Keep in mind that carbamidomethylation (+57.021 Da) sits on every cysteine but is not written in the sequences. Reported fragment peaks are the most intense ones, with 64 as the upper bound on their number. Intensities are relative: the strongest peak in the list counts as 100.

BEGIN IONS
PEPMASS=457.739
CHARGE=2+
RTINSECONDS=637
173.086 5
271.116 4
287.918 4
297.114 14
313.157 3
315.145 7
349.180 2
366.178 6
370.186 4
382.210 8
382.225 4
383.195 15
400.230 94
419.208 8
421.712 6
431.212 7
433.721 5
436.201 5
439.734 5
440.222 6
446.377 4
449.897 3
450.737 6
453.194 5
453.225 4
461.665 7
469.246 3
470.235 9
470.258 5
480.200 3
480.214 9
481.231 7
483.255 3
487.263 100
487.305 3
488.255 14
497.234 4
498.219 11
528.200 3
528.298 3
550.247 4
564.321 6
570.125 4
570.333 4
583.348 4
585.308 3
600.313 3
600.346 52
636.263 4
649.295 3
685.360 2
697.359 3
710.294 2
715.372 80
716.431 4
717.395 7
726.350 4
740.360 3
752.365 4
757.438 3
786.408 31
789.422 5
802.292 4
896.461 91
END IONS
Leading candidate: QADLSPQR (high)
Modifications: none | Chemical formula: C37H63N13O14 | Theoretical neutral mass: 913.4617 Da | Backbone bonds with an ion: 6 of 7 | Organism: Brucella abortus | Order not shown by the fragments: P6-Q7
Marked peaks: [(400.230, "y3"), (470.235, "y4-NH3"), (487.263, "y4"), (497.234, "b5-H2O"), (498.219, "b5-NH3"), (600.346, "y5"), (697.359, "y6-H2O"), (715.372, "y6"), (740.360, "b7"), (786.408, "y7")]

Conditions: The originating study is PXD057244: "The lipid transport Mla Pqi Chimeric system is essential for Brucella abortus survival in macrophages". The sample was sourced from Brucella abortus. Sample conditions: material: cell lysate; extract: Strep-tag affinity pull-down of MpcA (MagStrep XT beads). Enzymatic digestion was performed using trypsin. Instrument used: timsTOF Pro.